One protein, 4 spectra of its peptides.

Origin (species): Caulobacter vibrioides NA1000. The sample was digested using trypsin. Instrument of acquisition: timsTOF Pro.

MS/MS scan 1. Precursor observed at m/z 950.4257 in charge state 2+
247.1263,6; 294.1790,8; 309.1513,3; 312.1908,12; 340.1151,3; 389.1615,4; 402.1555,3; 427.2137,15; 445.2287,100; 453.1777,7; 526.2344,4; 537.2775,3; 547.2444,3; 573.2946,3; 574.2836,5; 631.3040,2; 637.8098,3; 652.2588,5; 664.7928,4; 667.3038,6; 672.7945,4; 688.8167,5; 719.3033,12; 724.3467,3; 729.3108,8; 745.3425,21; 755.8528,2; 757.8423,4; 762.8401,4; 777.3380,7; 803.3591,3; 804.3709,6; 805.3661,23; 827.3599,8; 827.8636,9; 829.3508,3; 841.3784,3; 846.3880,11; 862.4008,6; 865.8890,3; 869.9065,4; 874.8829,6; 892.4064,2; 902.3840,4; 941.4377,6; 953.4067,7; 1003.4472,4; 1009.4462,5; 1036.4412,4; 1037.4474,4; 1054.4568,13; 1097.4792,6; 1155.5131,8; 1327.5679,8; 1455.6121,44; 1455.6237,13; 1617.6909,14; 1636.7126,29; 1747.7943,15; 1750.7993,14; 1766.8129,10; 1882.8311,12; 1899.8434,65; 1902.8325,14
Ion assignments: 247.13 y2 +LD; 445.23 y4 +PT; 573.29 y5 +Q; 745.34 y7 +GD; 846.39 y8 +T; 1009.45 y9 +Y; 724.35 y13++; 453.18 b4; 667.30 b6 +TI; 804.37 b7 +H; 1054.46 b9 +SY; 1155.51 b10 +T; 1327.57 b12 +GD; 1455.62 b13 +Q; 827.36 b15++ +PT; 1766.81 b16 +L; 427.21 y4-H2O; 829.35 y8-NH3; 1036.44 b9-H2O; 719.30 b13-H2O++; 1636.71 b15-NH3; 941.44 precursor-H2O++; 1899.84 precursor; 294.18 int PTL-H2O; 312.19 int PTL; 827.86 b15++ isotope; 1037.45 b9-H2O isotope
Ranking: {"GYMTTIHSYTGDQPTLD": 0.99}

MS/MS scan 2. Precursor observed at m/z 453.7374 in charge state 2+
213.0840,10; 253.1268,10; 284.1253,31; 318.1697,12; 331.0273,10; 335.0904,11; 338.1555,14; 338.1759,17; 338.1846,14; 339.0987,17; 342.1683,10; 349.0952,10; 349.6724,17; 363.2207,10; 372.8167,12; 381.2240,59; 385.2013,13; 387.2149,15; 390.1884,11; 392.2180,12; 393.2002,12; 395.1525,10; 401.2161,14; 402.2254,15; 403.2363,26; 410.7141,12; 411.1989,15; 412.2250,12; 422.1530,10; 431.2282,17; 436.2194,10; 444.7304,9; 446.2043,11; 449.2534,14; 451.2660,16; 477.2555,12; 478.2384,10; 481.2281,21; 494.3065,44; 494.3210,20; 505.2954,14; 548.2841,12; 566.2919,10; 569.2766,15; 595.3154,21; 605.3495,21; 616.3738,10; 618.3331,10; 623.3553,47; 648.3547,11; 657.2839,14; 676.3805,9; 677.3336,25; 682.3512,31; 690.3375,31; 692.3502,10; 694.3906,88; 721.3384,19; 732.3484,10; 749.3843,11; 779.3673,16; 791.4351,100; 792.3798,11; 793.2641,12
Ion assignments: 381.22 y3 +PHK; 494.31 y4 +L; 623.36 y5 +E; 694.39 y6 +A; 791.44 y7 +P; 213.08 b2 +N[Deamidated]P; 284.13 b3 +A; 605.35 y5-H2O; 676.38 y6-H2O; 387.21 y7-H2O++; 395.15 b4-H2O; 444.73 precursor-H2O++
Ranking: {"N[Deamidated]PAELPHK": 0.99}

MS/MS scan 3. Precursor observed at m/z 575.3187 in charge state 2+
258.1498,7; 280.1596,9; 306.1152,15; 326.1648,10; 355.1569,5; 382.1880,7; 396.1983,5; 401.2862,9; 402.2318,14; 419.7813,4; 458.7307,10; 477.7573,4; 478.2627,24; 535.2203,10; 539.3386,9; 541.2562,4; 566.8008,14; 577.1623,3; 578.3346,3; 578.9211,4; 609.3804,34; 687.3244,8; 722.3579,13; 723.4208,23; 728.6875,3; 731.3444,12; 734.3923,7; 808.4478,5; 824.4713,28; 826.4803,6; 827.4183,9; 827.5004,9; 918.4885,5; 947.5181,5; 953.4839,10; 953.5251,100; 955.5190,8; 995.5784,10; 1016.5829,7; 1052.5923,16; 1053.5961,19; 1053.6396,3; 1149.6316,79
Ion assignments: 401.29 y3 +LLR; 609.38 y5 +AH; 723.42 y6 +N; 824.47 y7 +T; 953.53 y8 +E; 1052.59 y9 +V; 326.16 b3 +PVE; 541.26 b5 +TN; 731.34 b7-H2O; 566.80 precursor-NH3++; 1149.63 precursor; 1053.60 y9 isotope
Ranking: {"PVETNAHLLR": 0.99}

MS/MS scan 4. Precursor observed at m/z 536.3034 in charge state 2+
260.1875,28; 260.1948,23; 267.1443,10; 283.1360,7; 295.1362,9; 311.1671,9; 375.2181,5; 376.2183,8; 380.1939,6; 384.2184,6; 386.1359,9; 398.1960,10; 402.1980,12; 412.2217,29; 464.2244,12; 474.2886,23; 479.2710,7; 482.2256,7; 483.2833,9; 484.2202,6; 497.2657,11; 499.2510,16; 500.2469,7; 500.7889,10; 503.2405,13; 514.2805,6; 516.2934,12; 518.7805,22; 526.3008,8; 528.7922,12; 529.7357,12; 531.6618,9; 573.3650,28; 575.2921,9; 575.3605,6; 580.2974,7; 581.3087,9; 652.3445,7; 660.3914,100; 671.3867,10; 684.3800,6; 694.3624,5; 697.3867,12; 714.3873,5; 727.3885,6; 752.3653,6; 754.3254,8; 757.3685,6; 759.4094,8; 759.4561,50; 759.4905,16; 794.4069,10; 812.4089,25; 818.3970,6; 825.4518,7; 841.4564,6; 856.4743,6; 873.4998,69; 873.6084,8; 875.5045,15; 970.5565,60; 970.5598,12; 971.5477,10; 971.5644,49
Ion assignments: 260.19 y2 +LK; 375.22 y3 +D; 474.29 y4 +V; 573.37 y5 +V; 660.39 y6 +S; 759.46 y7 +V; 873.50 y8 +N; 970.56 y9 +P; 412.22 b4; 499.25 b5 +S; 697.39 b7 +VV; 812.41 b8 +D; 856.47 y8-NH3; 295.14 b3-H2O; 482.23 b5-NH3; 580.30 b6-H2O; 794.41 b8-H2O; 971.56 y9 isotope
Ranking: {"TPNVSVVDLK": 0.99}

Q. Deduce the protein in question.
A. Glyceraldehyde 3-phosphate dehydrogenase (CCNA_03358, A0A0H3CEP3).

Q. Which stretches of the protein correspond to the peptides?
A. PVETNAHLLR (39-48), NPAELPHK (81-88), GYMTTIHSYTGDQPTLD (174-190), TPNVSVVDLK (237-246).

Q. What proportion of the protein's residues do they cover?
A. Out of 335 residues, 45; that is 13%.